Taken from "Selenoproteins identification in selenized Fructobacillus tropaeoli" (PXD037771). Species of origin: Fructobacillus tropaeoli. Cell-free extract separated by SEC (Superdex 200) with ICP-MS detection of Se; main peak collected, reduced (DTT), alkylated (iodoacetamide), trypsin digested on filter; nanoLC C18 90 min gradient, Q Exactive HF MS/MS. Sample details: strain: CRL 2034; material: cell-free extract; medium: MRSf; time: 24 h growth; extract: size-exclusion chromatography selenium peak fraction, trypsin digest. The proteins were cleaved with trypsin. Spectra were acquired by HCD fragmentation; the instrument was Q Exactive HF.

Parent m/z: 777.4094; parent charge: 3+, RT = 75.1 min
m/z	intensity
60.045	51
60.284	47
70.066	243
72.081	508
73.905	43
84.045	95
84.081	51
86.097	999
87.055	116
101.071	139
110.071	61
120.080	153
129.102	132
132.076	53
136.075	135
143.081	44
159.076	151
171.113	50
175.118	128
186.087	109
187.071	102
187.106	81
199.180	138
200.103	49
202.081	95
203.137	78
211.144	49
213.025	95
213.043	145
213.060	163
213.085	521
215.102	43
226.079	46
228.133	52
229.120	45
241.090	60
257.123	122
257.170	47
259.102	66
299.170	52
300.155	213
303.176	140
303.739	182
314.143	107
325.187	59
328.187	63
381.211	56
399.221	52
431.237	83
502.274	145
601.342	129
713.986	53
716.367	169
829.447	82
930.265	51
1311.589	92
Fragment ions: 175.118 y1 +R | 303.176 y3 +GA | 431.237 y4 +Q | 502.274 y5 +A | 601.342 y6 +V | 716.367 y7 +D | 829.447 y8 +L | 187.071 b2 +EG | 300.155 b3 +I | 399.221 b4 +V | 381.211 b4-H2O | 159.076 a2 | 143.081 int(AA) | 171.113 int(GI) | 186.087 int(AN) | 187.106 int(DV-CO) | 200.103 int(QA) | 215.102 int(DV) | 228.133 int(VQ) | 257.123 int(AAN) | 299.170 int(VAQ) | 314.143 int(ANQ) | 328.187 int(LDV) | 60.045 S immonium | 72.081 V immonium | 84.045 E-H2O immonium | 86.097 L/I immonium | 87.055 N immonium | 101.071 Q immonium | 120.080 F immonium
Call: EGIVQLTFSAANQAALDVAQGAR
Confidence: 0.90
Alternatives: -
Modifications: none
Intensity explained: 61%
Backbone bonds with an ion: 10 of 22
From protein: Aspartate--tRNA(Asp/Asn) ligase (aspS, A0ABM9MLX5)
Taxon: Fructobacillus tropaeoli
Stretches of unproven order: E1-G2, Q5-A15, G21-A22